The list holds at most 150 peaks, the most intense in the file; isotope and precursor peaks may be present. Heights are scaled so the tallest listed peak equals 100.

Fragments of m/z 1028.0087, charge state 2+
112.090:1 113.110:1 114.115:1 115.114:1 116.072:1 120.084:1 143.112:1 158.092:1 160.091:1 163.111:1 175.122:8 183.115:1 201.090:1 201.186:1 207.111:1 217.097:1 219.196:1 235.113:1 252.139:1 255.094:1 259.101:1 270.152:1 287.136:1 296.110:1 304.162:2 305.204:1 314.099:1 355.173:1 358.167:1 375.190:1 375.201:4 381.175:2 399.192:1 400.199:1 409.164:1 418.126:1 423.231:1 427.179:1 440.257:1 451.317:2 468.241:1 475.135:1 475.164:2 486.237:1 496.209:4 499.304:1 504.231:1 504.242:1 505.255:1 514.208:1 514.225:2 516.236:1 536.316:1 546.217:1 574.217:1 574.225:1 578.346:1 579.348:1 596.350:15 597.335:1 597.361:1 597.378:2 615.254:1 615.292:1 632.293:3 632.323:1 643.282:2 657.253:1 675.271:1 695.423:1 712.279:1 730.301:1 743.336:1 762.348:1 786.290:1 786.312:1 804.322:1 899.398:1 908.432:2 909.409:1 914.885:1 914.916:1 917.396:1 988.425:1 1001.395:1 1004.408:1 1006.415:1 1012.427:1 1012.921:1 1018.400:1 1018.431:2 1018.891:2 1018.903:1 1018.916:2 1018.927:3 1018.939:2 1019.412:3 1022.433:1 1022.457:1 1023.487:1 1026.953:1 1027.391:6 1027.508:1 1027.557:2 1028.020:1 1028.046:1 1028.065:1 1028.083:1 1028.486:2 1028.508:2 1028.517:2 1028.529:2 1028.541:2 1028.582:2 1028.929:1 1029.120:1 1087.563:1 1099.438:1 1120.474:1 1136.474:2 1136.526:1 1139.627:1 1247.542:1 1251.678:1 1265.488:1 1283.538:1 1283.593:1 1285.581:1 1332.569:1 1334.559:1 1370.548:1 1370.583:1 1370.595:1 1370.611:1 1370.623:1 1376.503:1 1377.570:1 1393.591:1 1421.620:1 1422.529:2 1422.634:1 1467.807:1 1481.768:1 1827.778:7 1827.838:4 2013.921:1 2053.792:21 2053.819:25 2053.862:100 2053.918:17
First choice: [Acetyl]-MEDGVTEIDQSLVPPLNR
Reliability: 0.90
Also possible: n/a
Modifications: acetylation on the N-terminus
Calculated mass: 2053.9990 Da
Precursor mass error: +1.9 ppm
Bond coverage: 9 of 17
Protein's organism: Arachis hypogaea
What each peak is:
  175.122 y1
  499.304 y4
  596.350 y5
  695.423 y6
  418.126 b3
  574.217 b5
  675.271 b6
  804.322 b7
  917.396 b8
  158.092 y1-NH3
  657.253 b6-H2O
  786.290 b7-H2O
  899.398 b8-H2O
  113.110 reporter ion
  114.115 reporter ion
  115.114 reporter ion

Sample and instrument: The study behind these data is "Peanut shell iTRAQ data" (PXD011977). The sample originates from Arachis hypogaea. Recorded for this sample: run type: fraction series; material: shell; extract: high-pH reversed-phase peptide fraction; itraq channels: mixed treatment conditions. Enzyme used for proteolysis: trypsin. Instrument | TripleTOF 5600.